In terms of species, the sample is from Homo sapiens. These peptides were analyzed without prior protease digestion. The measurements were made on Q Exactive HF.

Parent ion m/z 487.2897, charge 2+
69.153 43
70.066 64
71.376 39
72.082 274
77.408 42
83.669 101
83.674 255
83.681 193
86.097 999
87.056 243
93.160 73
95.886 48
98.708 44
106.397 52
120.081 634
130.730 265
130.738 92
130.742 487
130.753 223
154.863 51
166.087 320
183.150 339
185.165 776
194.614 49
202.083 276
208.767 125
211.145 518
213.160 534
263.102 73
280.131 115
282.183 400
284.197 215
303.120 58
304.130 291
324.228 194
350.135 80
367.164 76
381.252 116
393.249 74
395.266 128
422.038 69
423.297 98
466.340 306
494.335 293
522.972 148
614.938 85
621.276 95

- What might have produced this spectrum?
  1) VIAPIISNF 0.99

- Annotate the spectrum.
  70.07 [Imm-P], 72.08 [Imm-V], 86.10 [Imm-L/I], 87.06 [Imm-N], 120.08 [Imm-F], 166.09 [y1], 183.15 [PI-CO internal], 185.17 [a2], 202.08 [SN internal], 211.15 [PI internal], 213.16 [b2], 263.10 [y2-NH3], 280.13 [y2], 282.18 [IAP internal], 284.20 [b3], 324.23 [PII internal], 350.14 [y3-NH3], 367.16 [y3], 381.25 [b4], 395.27 [IAPI internal], 466.34 [a5], 494.34 [b5]

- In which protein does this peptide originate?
  Solute carrier family 12 member 2 (SLC12A2, P55011), residues 673 to 681.

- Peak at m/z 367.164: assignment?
  That's y3 at m/z 367.164, in other words the last 3 residues (SNF), charge 1+.

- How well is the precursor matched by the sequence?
  From the calculated m/z, 487.2895, an error of +0.4 ppm follows.